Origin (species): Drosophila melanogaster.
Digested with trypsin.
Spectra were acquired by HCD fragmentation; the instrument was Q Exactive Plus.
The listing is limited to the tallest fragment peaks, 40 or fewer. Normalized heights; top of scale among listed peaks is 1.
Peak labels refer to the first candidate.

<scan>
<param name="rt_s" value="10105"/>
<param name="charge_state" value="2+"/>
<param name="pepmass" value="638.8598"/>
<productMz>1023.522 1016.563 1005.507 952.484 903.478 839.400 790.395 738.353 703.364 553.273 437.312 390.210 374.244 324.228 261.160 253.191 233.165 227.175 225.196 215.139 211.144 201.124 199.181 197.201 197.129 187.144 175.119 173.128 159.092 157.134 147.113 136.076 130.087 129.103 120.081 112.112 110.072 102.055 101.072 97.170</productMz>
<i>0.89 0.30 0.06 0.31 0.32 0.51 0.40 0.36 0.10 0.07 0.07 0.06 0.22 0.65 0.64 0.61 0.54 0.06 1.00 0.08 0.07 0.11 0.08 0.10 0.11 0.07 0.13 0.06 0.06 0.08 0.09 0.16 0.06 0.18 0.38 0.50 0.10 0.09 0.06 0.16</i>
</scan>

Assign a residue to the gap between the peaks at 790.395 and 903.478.
The spacing comes out at 113.083. That corresponds to leucine or isoleucine (L/I), residue mass 113.084.

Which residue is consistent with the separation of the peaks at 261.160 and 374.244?
Here the gap is 113.084, a match for leucine or isoleucine (L/I) with its residue mass of 113.084.

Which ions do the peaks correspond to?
{"b2": 261.160, "a2": 233.165, "y7": 790.395, "Imm-F": 120.081, "y8": 903.478, "y9": 1016.563, "b3": 374.244, "y1-H2O": 129.103, "y6": 703.364, "y1": 147.113, "Imm-E": 102.055, "Imm-Q": 101.072, "y1-NH3": 130.087}

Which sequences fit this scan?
{"LFLLSAQELDK": "99%"}

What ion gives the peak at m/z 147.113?
The m/z 147.113 peak is y1, meaning the last residue (K), charge 1+.

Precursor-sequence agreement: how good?
Since the calculated m/z is 638.8610, the error works out to -1.9 ppm.